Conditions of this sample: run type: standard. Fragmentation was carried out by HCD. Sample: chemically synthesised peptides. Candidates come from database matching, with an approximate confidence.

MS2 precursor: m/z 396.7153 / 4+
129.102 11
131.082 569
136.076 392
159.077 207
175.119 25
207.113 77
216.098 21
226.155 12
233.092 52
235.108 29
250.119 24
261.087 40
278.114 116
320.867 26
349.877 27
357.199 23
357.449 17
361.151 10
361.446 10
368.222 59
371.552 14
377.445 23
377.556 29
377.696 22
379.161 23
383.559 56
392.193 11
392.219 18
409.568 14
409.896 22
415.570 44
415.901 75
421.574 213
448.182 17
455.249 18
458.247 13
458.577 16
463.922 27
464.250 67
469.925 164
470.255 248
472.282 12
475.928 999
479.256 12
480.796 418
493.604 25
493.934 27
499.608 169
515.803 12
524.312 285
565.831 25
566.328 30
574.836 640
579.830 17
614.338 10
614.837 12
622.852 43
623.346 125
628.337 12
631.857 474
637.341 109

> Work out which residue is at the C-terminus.
The residue is arginine (R).

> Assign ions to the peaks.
{"y1": 175.119, "y6++": 368.222, "y8++": 480.796, "y8+++": 320.867, "y9++": 524.312, "y9+++": 349.877, "y10++": 574.836, "y10+++": 383.559, "y11++": 631.857, "y11+++": 421.574, "y12+++": 475.928, "y12++++": 357.199, "y13+++": 499.608, "b2": 159.077, "y8-NH3++": 472.282, "y9-NH3++": 515.803, "y10-H2O++": 565.831, "y10-NH3++": 566.328, "y11-H2O++": 622.852, "y11-NH3++": 623.346, "a2": 131.082, "internal AY-CO": 207.113, "internal NT": 216.098, "internal PK": 226.155, "internal AY": 235.108, "internal YN-CO": 250.119, "internal YN": 278.114, "internal YNT-H2O": 361.151, "internal YNT": 379.161, "immonium Y": 136.076, "y12++++ isotope": 357.449}

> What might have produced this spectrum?
SAYNTSPKPARHVR
Certainty: almost certain, 99%